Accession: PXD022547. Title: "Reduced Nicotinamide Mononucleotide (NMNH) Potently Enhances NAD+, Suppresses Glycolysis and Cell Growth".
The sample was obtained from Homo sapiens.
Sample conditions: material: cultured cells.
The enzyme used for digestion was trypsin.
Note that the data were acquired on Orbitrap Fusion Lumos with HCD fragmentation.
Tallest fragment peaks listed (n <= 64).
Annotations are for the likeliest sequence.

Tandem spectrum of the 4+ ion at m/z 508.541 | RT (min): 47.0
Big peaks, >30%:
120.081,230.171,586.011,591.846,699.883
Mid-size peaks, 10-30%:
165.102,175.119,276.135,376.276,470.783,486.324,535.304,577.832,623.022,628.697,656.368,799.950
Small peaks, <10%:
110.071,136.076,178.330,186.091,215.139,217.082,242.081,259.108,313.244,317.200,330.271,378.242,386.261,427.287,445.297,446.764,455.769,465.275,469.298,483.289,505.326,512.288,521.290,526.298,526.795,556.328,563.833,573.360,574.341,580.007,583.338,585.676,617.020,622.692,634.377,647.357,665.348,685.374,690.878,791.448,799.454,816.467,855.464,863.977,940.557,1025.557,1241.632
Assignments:
ion	m/z
y1 +R	175.119
y5	940.557
y5²⁺	470.783
y6²⁺ +E	535.304
y7²⁺ +L	591.846
y8²⁺ +E	656.368
y9²⁺ +S	699.883
y10³⁺ +K[TMT6plex]	586.011
y11³⁺ +Q	628.697
b2 +FQ	276.135
b3²⁺ +K[TMT6plex]	317.200
y6-H2O²⁺	526.298
y6-NH3²⁺	526.795
y7-NH3²⁺	583.338
y8-H2O²⁺	647.357
y9-H2O²⁺	690.878
b2-NH3	259.108
int SE	217.082
int K[TMT6plex]S-H2O	427.287
int K[TMT6plex]S	445.297
int QK[TMT6plex]	486.324
int K[TMT6plex]SE-H2O	556.328
int QK[TMT6plex]S	573.360
int K[TMT6plex]SE	574.341
int EFK[TMT6plex]	634.377
immonium F	120.081
tag ion	230.171
First choice: FQK[TMT6plex]SELEFK[TMT6plex]FNR [99%]
Elemental formula: C89[13C]8H149N21[15N]2O24
Theoretical neutral mass: 2030.1355 Da
Explained intensity: 67%
Cleavages seen: 8 of 11
Residues whose order the peaks leave open: F8-N11